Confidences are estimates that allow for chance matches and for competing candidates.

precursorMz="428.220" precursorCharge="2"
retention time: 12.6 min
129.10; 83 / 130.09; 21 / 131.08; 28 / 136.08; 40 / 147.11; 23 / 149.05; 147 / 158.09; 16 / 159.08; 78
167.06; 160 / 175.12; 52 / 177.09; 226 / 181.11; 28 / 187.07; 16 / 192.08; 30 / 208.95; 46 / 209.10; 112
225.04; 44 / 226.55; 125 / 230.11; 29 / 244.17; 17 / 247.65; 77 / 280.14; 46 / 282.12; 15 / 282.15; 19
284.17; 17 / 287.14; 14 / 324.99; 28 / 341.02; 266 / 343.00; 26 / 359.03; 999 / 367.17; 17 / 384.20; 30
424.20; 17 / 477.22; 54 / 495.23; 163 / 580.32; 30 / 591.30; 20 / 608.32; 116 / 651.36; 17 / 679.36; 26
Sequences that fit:
  AHASQLASA: 0.99
Mods: none
Formula: C35H58N12O13
Explained intensity: 29%
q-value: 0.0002
Neutral mass: 854.425 Da
Order taken from the database: A1-H2, S8-A9
Annotation: 177.09 [y2]; 209.10 [b2]; 280.14 [b3]; 367.17 [b4]; 495.23 [b5]; 608.32 [b6]; 679.36 [b7]; 159.08 [y2-18]; 230.11 [y3-18]; 477.22 [b5-18]; 181.11 [a2]; 580.32 [a6]; 651.36 [a7]; 287.14 [int(ASQ)]; 424.20 [int(HASQ)]

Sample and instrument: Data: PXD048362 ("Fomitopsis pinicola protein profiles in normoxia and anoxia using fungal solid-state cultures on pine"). The material is from Fomitopsis pinicola. The protein sample was treated with trypsin for digestion. Instrument | Orbitrap Exploris 480.